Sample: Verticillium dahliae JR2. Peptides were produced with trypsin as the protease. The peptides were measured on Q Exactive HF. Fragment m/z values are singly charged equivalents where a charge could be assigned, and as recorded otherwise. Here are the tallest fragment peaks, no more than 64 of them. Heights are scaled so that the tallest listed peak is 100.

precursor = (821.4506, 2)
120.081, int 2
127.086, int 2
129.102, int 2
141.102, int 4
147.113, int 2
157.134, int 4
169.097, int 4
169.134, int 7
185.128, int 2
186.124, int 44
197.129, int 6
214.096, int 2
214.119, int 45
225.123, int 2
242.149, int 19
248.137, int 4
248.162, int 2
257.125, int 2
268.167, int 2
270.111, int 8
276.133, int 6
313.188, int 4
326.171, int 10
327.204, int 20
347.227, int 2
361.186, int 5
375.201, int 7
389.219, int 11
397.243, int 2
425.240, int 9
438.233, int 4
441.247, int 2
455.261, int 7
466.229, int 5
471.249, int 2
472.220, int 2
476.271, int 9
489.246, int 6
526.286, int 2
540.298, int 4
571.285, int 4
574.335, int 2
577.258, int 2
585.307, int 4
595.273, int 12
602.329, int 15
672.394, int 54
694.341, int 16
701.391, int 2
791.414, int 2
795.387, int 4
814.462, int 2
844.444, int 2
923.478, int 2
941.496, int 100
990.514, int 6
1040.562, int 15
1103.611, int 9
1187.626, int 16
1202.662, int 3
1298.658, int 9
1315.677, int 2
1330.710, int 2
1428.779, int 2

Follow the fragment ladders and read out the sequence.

For precursor m/z 821.4506 and charge 2+: neutral mass 1640.887 Da.

The y-ion series, read from the C-terminus, with a start of 19.018 (water plus a proton):
y1 147.113: +128.095 = K
y2 248.162: +101.049 = T
y3 347.227: +99.065 = V
y4 476.271: +129.044 = E
y6 672.394: +196.123 = a gap that may be P + V (this step gives no order)
y8 844.444: +172.050 = a gap that may be D + G (this step gives no order)
y9 941.496: +97.052 = P
y10 1040.562: +99.066 = V
y11 1187.626: +147.064 = F
y12 1315.677: +128.051 = Q
y13 1428.779: +113.102 = L/I
Beyond the last y ion, up to the whole peptide (MH+): 213.11 = a gap that may be G + R, or N + V (this step gives no order)

The b ions, taken from the N-terminus, build up from a proton (1.007):
b2 214.119: +213.112 = a gap that may be G + R, or N + V (this step gives no order)
b3 327.204: +113.085 = L/I
b4 455.261: +128.057 = Q
b5 602.329: +147.068 = F
b6 701.391: +99.062 = V

So far the sequence reads <213.112>LQFVP<172.050><196.123>EVTK, with masses in place of the unread parts. L is written for L/I.

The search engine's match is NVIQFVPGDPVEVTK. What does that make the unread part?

- NV: calculated 213.111, observed 213.112
- GD: calculated 172.048, observed 172.050
- PV: calculated 196.121, observed 196.123
Peptide mass: 1640.877 Da (calculated).

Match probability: 90%
Ion assignments:
y1: 147.113
y2: 248.162
y3: 347.227
y4: 476.271
y6: 672.394
y8: 844.444
y9: 941.496
y9^2: 471.249
y10: 1040.562
y11: 1187.626
y12: 1315.677
y13: 1428.779
b2: 214.119
b3: 327.204
b4: 455.261
b5: 602.329
b6: 701.391
y1-H2O: 129.102
y9-H2O: 923.478
y12-NH3: 1298.658
b4-NH3: 438.233
b5-NH3: 585.307
a2: 186.124
a5: 574.335
internal VP-CO: 169.134
internal VP: 197.129
internal IQ: 242.149
internal QF-CO: 248.137
internal PGD: 270.111
internal QF: 276.133
internal PVE: 326.171
internal QFV: 375.201
internal IQF: 389.219
internal PVEV: 425.240
internal PGDPV: 466.229
internal PVEVT: 526.286
internal PGDPVE: 595.273
imm F: 120.081